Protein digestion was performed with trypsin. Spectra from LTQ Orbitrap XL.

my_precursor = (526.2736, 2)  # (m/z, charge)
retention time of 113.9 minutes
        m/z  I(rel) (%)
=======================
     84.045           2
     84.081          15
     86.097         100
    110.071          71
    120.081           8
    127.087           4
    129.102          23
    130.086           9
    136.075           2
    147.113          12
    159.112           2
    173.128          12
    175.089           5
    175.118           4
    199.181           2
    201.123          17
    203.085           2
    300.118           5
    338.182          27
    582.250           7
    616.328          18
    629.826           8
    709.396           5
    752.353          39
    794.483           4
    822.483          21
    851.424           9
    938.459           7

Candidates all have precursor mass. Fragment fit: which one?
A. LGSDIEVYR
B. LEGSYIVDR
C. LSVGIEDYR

Candidate C. b and y ions with a match: 3 for A, 2 for B and 7 for C.

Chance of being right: 0.99
Interpreted peaks: 175.118 y1 +R | 338.182 y2 +Y | 582.250 y4 +ED | 752.353 y6 +GI | 851.424 y7 +V | 938.459 y8 +S | 201.123 b2 +LS | 173.128 a2 | 84.045 imm. E-H2O | 86.097 imm. L/I | 136.075 imm. Y